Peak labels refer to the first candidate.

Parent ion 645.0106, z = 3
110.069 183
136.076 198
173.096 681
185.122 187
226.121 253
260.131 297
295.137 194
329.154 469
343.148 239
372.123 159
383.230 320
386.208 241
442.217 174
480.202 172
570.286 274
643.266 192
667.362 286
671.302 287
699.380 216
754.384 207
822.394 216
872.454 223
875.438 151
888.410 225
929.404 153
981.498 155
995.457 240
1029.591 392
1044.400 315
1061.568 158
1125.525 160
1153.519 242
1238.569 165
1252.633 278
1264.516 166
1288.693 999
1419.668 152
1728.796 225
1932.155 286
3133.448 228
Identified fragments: 173.096 is y2 | 185.122 is b2 | 383.230 is y4 | 667.362 is b6 | 754.384 is b7 | 981.498 is b10 | 1419.668 is b16-H2O
Call: ALQPQESVGAGAGEAALPLPG
Match confidence: fairly confident
Mods: none; Explained intensity: 19%; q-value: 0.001; Source protein: Tumor necrosis factor receptor superfamily member 13C (TNFRSF13C, Q96RJ3); Residues whose order the peaks leave open: A1-L2, Q3-E6, V8-A10, G11-L17, P18-L19, P20-G21

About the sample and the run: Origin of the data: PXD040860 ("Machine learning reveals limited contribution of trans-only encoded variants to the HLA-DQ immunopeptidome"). Origin (species): Homo sapiens. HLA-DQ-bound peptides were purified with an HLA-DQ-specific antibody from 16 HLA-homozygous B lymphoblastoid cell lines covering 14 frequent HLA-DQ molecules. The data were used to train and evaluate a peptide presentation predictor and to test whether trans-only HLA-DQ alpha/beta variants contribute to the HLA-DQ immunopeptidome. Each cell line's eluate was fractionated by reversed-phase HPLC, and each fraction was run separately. Recorded for this sample: run type: fraction series; strain: IHW09023; material: HLA-homozygous B lymphoblastoid cells; medium: RPMI with 15% fetal bovine serum and sodium pyruvate; extract: HLA-DQ-bound peptides (SPVL3 antibody affinity eluate); fraction: RP-HPLC fraction 22. The experiment did not involve protease digestion of the sample. Measurements were performed with TripleTOF 5600 as the instrument.